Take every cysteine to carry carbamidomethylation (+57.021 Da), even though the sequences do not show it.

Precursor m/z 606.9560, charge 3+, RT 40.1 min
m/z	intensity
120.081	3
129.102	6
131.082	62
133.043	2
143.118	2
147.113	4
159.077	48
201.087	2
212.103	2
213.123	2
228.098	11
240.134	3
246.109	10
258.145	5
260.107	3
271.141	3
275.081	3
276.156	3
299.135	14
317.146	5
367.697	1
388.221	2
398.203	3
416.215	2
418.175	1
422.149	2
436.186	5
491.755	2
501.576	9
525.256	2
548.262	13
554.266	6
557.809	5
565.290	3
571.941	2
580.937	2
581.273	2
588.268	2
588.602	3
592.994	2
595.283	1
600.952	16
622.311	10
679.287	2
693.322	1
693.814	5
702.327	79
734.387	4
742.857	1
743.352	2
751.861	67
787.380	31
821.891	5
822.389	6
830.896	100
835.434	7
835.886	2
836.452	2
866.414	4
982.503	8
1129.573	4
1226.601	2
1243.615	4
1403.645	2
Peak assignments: 147.113 -> y1 | 276.156 -> y2 | 436.186 -> y3 | 734.387 -> y6 | 367.697 -> y6(2+) | 835.434 -> y7 | 982.503 -> y8 | 491.755 -> y8(2+) | 1129.573 -> y9 | 565.290 -> y9(2+) | 1243.615 -> y10 | 622.311 -> y10(2+) | 1403.645 -> y11 | 702.327 -> y11(2+) | 751.861 -> y12(2+) | 787.380 -> y13(2+) | 525.256 -> y13(3+) | 830.896 -> y14(2+) | 554.266 -> y14(3+) | 866.414 -> y15(2+) | 159.077 -> b2 | 246.109 -> b3 | 317.146 -> b4 | 416.215 -> b5 | 129.102 -> y1-H2O | 258.145 -> y2-H2O | 418.175 -> y3-H2O | 693.322 -> y11-H2O(2+) | 693.814 -> y11-NH3(2+) | 742.857 -> y12-H2O(2+) | 743.352 -> y12-NH3(2+) | 821.891 -> y14-H2O(2+) | 822.389 -> y14-NH3(2+) | 228.098 -> b3-H2O | 299.135 -> b4-H2O | 398.203 -> b5-H2O | 131.082 -> a2 | 388.221 -> a5 | 600.952 -> precursor-H2O(3+) | 260.107 -> VC internal | 275.081 -> CN internal | 422.149 -> CNF internal | 120.081 -> F immonium | 133.043 -> C(cam) immonium
Proposed peptides: {"SASAVCNFFTKGLCEK": "very strong"}
Theoretical neutral mass: 1817.8440 Da; Error: +1.2 ppm; Intensity explained: 90%; Backbone bonds with an ion: 13 of 15

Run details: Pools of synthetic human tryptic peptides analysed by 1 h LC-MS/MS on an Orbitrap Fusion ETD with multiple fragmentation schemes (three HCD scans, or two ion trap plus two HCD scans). Sample conditions: run type: standard. Fragment ions were generated by HCD. These are synthetic peptides, not a digest.